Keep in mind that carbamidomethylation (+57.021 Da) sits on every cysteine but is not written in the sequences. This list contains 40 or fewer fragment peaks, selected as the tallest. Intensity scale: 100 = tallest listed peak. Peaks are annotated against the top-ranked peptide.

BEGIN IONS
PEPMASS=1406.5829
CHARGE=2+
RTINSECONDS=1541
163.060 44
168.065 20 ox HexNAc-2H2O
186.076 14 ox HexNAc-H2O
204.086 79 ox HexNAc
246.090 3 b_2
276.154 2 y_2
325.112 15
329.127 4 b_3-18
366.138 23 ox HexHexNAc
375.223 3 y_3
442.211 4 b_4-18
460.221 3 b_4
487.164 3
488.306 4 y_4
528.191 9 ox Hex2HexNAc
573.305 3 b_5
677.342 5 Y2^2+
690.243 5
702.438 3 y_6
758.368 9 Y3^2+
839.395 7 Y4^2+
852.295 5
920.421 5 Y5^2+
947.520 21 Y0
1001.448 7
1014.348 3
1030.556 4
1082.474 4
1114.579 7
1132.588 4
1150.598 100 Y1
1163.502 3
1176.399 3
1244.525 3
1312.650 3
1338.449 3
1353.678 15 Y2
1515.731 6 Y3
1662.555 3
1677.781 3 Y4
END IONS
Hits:
- N(+1864.63)MTLLVEK [good, 90%]
Mods: an N-glycan of composition HexNAc2Hex9 on N1
Calculated monoisotopic mass: 2811.1499 Da
Precursor mass error: +0.5 ppm
Matched intensity: 74%
Cleavages seen: 4 of 7
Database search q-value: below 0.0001
Measured neutral mass: 2811.151 Da

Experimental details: Digestion: trypsin. Fragmentation | HCD.